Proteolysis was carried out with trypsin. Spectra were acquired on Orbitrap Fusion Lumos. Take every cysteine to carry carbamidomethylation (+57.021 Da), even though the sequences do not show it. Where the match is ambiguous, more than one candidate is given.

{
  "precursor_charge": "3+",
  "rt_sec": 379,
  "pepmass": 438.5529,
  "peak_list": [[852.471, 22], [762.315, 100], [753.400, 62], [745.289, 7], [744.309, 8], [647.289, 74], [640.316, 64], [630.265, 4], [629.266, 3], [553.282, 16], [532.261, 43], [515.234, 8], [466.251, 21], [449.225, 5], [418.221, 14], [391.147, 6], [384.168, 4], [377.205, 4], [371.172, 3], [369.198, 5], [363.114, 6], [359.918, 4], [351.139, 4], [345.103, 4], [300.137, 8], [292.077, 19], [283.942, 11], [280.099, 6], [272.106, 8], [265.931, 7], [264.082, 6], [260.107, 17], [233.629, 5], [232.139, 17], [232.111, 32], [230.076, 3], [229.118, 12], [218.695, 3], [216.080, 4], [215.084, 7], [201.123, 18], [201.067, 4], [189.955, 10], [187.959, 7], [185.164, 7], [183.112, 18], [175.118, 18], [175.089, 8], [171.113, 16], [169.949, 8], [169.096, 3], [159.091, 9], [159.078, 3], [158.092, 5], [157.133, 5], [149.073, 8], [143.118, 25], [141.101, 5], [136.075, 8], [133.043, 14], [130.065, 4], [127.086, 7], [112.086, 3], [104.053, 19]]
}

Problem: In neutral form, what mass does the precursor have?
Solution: The calculation (m/z − 1.00728) × 3 returns 1312.637 Da.

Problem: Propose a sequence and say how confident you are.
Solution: VAMCVLSSPHGR
Conf.: 99%

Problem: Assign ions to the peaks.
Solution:
y1 175.118
y2 232.139
y3 369.198
y4 466.251
y4++ 233.629
y5 553.282
y6 640.316
y7 753.400
y7++ 377.205
y8 852.471
b2 171.113
y1-NH3 158.092
y4-NH3 449.225
y8-NH3++ 418.221
a2 143.118
internal-AMC 363.114
internal-MCV 391.147
imm. M 104.053
imm. R-NH3 112.086
imm. C(cam) 133.043

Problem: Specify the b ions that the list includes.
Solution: b2.

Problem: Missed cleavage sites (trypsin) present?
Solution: No, none.

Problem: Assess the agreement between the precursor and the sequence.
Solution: Error -0.9 ppm vs. calculated m/z 438.5533.